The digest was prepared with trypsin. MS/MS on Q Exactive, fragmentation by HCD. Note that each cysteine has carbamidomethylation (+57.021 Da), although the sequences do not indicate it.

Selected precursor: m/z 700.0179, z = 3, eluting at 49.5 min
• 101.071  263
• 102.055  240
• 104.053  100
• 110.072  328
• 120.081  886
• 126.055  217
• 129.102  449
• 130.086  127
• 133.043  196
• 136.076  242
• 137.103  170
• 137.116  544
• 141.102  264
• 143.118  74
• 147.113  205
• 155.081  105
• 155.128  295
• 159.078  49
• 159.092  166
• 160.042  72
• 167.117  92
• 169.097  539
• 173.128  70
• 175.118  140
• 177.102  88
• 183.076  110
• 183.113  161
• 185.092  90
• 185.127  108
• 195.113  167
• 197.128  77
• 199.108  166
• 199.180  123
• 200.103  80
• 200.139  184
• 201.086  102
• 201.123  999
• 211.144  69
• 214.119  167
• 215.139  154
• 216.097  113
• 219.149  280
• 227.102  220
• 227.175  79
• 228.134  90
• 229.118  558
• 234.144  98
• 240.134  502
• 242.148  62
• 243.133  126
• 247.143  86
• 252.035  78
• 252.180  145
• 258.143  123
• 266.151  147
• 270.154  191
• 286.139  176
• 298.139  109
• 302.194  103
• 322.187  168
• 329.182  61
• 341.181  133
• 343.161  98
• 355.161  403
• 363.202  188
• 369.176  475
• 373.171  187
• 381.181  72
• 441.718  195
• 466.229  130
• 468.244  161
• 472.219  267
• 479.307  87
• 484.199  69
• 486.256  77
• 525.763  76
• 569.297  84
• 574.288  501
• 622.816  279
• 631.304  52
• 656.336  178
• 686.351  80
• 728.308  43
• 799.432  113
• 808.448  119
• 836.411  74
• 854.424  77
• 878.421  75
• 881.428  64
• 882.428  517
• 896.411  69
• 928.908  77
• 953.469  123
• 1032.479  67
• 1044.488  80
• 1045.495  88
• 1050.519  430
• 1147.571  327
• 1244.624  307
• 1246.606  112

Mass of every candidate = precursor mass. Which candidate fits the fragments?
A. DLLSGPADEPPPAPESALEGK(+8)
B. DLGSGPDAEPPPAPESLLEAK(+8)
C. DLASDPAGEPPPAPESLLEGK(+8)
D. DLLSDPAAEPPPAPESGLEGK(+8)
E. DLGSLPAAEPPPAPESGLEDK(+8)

E: DLGSLPAAEPPPAPESGLEDK(+8). Count of matched b and y ions: 3 for A, 4 for B, 2 for C, 2 for D and 19 for E.

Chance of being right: 99%
Peak annotations: immonium E (102.055), y1-H2O (137.116), y1 (155.128), y3^2 (200.103), a2 (201.123), b2 (229.118), internal-PAA (240.134), a3 (258.143), internal-PPA (266.151), y2 (270.154), b3 (286.139), internal-AEP (298.139), b4-H2O (355.161), internal-PPPA (363.202), internal-PAAE (369.176), b4 (373.171), y8^2 (441.718), internal-PAAEP (466.229), b5-H2O (468.244), b5 (486.256), y10^2 (525.763), y5 (569.297), y11^2 (574.288), y12^2 (622.816), y6 (656.336), b9-H2O (836.411), b9 (854.424), y8 (882.428), y9 (953.469), y10 (1050.519), y11 (1147.571), y12 (1244.624)